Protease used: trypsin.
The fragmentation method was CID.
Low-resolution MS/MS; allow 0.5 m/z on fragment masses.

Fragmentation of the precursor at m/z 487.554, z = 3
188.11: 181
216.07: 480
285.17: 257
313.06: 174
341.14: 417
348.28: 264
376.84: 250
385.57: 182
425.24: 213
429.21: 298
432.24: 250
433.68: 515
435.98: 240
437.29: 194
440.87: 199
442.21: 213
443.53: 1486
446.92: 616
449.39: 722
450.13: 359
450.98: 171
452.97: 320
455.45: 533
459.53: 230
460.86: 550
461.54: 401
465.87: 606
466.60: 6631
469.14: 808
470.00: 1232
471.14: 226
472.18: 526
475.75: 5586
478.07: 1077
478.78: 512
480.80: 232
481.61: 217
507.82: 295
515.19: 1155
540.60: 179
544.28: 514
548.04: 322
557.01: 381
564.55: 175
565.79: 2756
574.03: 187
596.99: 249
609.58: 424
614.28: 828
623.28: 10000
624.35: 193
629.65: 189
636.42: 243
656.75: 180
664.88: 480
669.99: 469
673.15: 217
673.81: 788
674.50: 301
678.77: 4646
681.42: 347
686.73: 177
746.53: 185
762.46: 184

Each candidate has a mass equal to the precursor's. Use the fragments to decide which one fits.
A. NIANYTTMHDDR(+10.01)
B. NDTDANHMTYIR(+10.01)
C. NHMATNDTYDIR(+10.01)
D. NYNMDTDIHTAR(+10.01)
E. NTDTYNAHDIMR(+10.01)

E; NTDTYNAHDIMR(+10.01). How many b and y ions does each candidate match? 2 for A, 5 for B, 2 for C, 2 for D and 13 for E.

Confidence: 99%
Explained peaks: 623.28 is y10(2+) | 565.79 is y9(2+) | 515.19 is y8(2+) | 614.28 is y10-H2O(2+) | 673.81 is y11(2+) | 433.68 is y7(2+) | 544.28 is y4 | 216.07 is b2 | 681.42 is y5 | 429.21 is y3 | 376.84 is y6(2+) | 432.24 is b4